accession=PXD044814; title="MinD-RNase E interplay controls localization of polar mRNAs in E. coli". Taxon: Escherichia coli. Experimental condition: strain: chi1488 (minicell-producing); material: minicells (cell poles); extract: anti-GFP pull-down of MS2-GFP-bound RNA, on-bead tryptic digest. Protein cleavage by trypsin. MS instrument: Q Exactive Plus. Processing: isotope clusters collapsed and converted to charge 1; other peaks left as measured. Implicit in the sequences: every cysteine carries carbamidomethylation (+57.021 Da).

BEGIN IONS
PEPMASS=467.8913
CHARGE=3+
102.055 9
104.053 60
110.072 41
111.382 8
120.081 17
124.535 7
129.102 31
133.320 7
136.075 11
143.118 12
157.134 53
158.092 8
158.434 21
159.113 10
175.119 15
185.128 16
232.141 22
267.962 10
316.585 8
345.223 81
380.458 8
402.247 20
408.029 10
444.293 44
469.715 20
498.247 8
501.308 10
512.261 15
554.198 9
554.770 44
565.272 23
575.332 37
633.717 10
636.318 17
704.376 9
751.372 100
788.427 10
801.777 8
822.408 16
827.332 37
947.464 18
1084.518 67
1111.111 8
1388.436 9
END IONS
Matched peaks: y1 +R at 175.119, y2 +G at 232.141, y3 +I at 345.223, y4 +V at 444.293, y5 +M at 575.332, y6 +E at 704.376, y8 +DQ at 947.464, y9 +H at 1084.518, b7 at 827.332, y1-17 at 158.092, imm E at 102.055, imm M at 104.053, imm H at 110.072
Putative peptide: MSVHDQEMVIGR, 99%
Theoretical neutral mass: 1400.6541 Da
Precursor error: -1.4 ppm
Intensity explained: 45%
Bond coverage: 8 of 11
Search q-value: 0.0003
Protein match: Dye-decolorizing peroxidase YfeX (yfeX, P76536)
Taxon: Escherichia coli
Precursor neutral mass: 1400.652 Da
Residues whose order the peaks leave open: M1-V3, D5-Q6